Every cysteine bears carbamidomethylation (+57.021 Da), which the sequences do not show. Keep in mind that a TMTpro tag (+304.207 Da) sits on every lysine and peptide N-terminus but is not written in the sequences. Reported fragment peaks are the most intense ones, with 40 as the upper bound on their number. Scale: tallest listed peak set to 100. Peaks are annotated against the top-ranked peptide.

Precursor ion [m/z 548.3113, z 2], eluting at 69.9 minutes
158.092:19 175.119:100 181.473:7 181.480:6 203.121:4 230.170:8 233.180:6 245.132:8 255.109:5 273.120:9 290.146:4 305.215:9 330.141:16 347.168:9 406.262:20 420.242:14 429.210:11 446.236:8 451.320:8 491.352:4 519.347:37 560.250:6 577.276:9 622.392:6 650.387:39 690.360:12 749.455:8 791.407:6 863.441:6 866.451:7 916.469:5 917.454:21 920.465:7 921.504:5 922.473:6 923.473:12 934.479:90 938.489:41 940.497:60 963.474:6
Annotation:
y1-NH3: 158.092
y1: 175.119
int. LM: 245.132
y2-NH3: 273.120
y2: 290.146
cleaved tag: 305.215
y3-NH3: 330.141
y3: 347.168
b1: 406.262
y4-NH3: 429.210
y4: 446.236
a2: 491.352
b2: 519.347
y5-NH3: 560.250
y5: 577.276
a3: 622.392
b3: 650.387
y6: 690.360
b4: 749.455
b6: 921.504
Possible identities:
* TLMVGDR: 0.99
Elemental formula: C40[13C]7H83N11[15N]2O14S
Error: +0.2 ppm
Backbone bonds with an ion: 6 of 6
Residues whose order the peaks leave open: none

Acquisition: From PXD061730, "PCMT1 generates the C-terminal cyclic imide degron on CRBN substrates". Species listed for the study: Homo sapiens and Mus musculus. Conditions of this sample: run type: fraction series; material: hippocampus; tmt channels: wild type and Crbn knockout mice (4 each); fraction: 7. Cleaved with trypsin. Precursors were fragmented using HCD; instrument: Orbitrap Eclipse.